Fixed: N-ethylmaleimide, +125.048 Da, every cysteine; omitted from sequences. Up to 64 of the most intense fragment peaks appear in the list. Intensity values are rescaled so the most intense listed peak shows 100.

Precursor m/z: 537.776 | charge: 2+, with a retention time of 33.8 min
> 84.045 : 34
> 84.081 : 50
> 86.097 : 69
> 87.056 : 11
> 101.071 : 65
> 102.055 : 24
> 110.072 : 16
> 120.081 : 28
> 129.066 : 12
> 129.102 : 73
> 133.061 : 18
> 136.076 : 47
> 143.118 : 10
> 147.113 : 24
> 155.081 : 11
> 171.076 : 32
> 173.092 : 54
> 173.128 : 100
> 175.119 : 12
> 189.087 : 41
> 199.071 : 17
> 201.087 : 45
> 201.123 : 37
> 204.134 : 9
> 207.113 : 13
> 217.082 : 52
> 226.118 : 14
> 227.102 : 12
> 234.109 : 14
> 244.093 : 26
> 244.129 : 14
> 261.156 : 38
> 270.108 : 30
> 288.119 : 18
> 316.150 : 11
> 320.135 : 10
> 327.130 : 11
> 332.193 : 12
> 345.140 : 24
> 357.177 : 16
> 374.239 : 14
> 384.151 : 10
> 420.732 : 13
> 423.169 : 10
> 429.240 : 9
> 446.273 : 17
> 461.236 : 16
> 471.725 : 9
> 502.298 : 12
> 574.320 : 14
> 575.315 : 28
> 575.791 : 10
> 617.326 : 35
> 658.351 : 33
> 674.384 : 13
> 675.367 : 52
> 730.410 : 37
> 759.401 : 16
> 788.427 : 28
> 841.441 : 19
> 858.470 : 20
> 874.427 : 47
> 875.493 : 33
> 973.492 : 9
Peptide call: TDQLDQLNK
Conf.: 0.99
Also possible: -
Matched intensity: 42%
Taxon: Caenorhabditis elegans
Precursor neutral mass: 1073.537 Da
Fragment annotation:
y1 +K	147.113
y2 +N	261.156
y3 +L	374.239
y4 +Q	502.298
y5 +D	617.326
y6 +L	730.410
y7 +Q	858.470
y8 +D	973.492
b2 +TD	217.082
b3 +Q	345.140
y1-H2O	129.102
y2-NH3	244.129
y7-NH3	841.441
y7-H2O²⁺	420.732
b2-H2O	199.071
b3-H2O	327.130
a2	189.087
internal-DQL	357.177
Imm-Q-NH3	84.045
Imm-K-NH3	84.081
Imm-L/I	86.097
Imm-N	87.056
Imm-Q	101.071

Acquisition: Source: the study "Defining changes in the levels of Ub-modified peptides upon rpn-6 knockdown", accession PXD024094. Organism of origin: Caenorhabditis elegans. Study of how proteasome loss changes ubiquitinated peptides in young adult Caenorhabditis elegans. Day-5 adult worms were fed control vector RNAi or rpn-6 RNAi, and diGly-modified peptides were enriched and quantified label-free. Sample details: material: whole worms; genotype: wild type; time: day 5 of adulthood; extract: diGly (K-ε-GG) peptide enrichment; treatment: vector RNAi (control). Digest: trypsin. These are HCD spectra acquired on Q Exactive HF.